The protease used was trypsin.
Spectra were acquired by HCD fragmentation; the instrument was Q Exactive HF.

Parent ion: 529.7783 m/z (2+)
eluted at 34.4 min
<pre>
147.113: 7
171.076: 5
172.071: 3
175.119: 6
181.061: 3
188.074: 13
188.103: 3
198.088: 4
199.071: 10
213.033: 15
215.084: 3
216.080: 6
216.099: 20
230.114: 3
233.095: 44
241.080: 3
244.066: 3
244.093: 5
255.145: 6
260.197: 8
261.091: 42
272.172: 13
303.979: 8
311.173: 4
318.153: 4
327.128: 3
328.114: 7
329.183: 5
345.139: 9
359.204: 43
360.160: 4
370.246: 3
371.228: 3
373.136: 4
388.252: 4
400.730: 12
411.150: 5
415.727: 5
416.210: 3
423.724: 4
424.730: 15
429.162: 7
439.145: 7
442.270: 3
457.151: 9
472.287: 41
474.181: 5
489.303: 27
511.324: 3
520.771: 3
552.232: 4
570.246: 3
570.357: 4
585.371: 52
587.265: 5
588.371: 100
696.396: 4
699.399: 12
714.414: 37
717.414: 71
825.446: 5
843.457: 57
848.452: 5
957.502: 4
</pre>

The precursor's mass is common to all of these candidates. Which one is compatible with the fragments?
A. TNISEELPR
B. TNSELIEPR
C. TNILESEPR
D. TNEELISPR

Which one? D, TNEELISPR. Match counts for b and y ions: 7 for A, 5 for B, 7 for C and 12 for D.

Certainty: 0.99
Fragment ions:
175.12: y1
272.17: y2
359.20: y3
472.29: y4
585.37: y5
714.41: y6
843.46: y7
957.50: y8
216.10: b2
345.14: b3
474.18: b4
587.27: b5
255.15: y2-NH3
696.40: y6-H2O
825.45: y7-H2O
198.09: b2-H2O
199.07: b2-NH3
327.13: b3-H2O
328.11: b3-NH3
457.15: b4-NH3
570.25: b5-NH3
188.10: a2
520.77: p-H2O²⁺
244.09: int NE
373.14: int NEE